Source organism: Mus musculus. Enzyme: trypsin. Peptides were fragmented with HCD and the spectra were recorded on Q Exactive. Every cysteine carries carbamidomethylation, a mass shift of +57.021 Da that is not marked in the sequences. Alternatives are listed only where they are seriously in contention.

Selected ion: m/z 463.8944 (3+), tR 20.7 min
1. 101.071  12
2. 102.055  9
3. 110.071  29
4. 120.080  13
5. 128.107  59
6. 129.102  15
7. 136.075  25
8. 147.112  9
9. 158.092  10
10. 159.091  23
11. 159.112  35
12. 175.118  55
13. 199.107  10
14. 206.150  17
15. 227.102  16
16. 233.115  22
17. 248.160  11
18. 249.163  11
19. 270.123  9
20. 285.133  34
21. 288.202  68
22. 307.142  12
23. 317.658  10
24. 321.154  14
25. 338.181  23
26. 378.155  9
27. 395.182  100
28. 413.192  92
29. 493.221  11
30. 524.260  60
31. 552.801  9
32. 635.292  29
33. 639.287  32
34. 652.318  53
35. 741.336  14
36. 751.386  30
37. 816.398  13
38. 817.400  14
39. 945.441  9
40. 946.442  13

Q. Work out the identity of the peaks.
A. y1 175.118 | y2 338.181 | y3 524.260 | y4 652.318 | y5 751.386 | b2 285.133 | b3 413.192 | b5 639.287 | y1-NH3 158.092 | y2-NH3 321.154 | y4-NH3 635.292 | b3-H2O 395.182 | b4-NH3 493.221 | int(PE-CO) 199.107 | int(PE) 227.102 | imm Q 101.071 | imm E 102.055 | imm H 110.071 | imm F 120.080 | imm Y 136.075 | imm W 159.091

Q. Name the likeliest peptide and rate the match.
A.
1) HFQPEVQWYR: 99%

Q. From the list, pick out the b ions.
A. b2, b3 and b5.